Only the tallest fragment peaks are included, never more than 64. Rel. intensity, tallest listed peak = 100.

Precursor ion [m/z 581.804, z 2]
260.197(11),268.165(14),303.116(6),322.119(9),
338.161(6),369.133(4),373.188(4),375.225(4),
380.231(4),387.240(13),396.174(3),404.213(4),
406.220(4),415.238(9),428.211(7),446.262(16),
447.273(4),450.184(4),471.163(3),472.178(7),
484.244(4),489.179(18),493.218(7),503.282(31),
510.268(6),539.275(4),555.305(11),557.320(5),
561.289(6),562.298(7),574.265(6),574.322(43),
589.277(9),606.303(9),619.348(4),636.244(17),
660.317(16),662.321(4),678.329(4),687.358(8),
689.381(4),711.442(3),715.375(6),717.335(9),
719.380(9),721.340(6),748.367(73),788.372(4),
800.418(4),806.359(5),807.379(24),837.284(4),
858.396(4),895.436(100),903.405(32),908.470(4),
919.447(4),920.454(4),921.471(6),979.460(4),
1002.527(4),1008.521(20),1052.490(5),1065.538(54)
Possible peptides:
* PGIFC[+71.0371]AGADLK, very high
Theoretical neutral mass: 1161.5852 Da
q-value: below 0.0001
Protein: Methylglutaconyl-CoA hydratase, mitochondrial (AUH, Q13825)
Protein positions: 134-144
Organism: Homo sapiens
Residues the ladder does not order: L10-K11
Matched peaks:
y2	260.197
b3	268.165
y3	375.225
a4	387.240
b4	415.238
y4	446.262
internal FC[+71.0371]AG	450.184
y5	503.282
a5	561.289
y6	574.322
b5	589.277
b6	660.317
b7	717.335
y7	748.367
b8	788.372
y8	895.436
b9	903.405
y9	1008.521
y10	1065.538

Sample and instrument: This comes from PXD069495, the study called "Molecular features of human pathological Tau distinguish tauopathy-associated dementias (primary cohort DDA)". Sample: Homo sapiens. Sample conditions: material: cerebral cortex; clinical group: chronic traumatic encephalopathy; extract: sarkosyl-insoluble fraction. The protease here was trypsin. MS/MS acquired on timsTOF Pro.